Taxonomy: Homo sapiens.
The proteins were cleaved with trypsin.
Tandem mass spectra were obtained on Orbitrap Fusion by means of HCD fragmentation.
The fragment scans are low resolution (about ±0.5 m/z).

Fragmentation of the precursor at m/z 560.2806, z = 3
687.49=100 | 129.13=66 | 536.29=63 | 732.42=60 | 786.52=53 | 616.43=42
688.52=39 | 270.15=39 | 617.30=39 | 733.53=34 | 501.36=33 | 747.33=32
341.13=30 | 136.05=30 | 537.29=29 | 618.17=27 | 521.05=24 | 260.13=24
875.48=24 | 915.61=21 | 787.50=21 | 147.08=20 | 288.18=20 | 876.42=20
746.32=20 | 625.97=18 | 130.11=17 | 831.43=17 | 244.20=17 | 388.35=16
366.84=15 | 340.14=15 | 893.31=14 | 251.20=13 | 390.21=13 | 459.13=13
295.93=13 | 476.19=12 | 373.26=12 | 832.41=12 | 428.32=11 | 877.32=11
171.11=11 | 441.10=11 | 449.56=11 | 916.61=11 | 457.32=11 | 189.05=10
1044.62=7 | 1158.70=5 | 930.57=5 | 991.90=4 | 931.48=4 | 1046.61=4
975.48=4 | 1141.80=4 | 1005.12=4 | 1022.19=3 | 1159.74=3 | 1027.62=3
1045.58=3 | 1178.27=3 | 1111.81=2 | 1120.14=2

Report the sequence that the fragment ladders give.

Precursor record: m/z 560.2806 | charge 3+ | neutral mass 1677.820 Da.

y ladder as read from the C-terminus, with water plus a proton (19.018) as the base:
y1 147.08: +128.06 = K/Q
y2 260.13: +113.05 = L/I
y3 388.35: +128.22 = K/Q
y4 501.36: +113.01 = L/I
y5 616.43: +115.07 = D
y6 687.49: +71.06 = A
y7 786.52: +99.03 = V
y8 915.61: +129.09 = E
y9 1044.62: +129.01 = E
y10 1158.70: +114.08 = N
Delta mass, final y ion to intact peptide (MH+): 520.13 = residues left unassigned

The b series goes from the N-terminus, and its starting value is a proton (1.007):
b2 244.20: +243.19 = possibly D + K/Q, or E + N, or G + W, or R + S
b(n) 893.31: +649.11 = residues left unassigned

From b 244.20, y 1158.70 and the neutral mass: 276.93 = possibly N + Y

Reading, N- to C-terminus: (243.19 Da)(276.93 Da)NEEVADL(K/Q)L(K/Q) (unresolved stretches are given as masses). L is written for L/I.

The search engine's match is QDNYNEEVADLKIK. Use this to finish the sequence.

QD accounts for the 243.19 gap (calc. 243.086).
NY accounts for the 276.93 gap (calc. 277.106).
Whole peptide: calculated 1677.821 Da, measured 1677.820.

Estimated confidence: 99%
Matched peaks: 147.08: y1, 260.13: y2, 388.35: y3, 501.36: y4, 251.20: y4^2+, 616.43: y5, 687.49: y6, 786.52: y7, 915.61: y8, 1044.62: y9, 1158.70: y10, 244.20: b2, 893.31: b7, 129.13: y1-18, 1027.62: y9-17, 340.14: b3-18, 341.13: b3-17, 746.32: b6-18, 136.05: imm(Y), 688.52: y6 isotope, 787.50: y7 isotope, 916.61: y8 isotope, 1045.58: y9 isotope, 1159.74: y10 isotope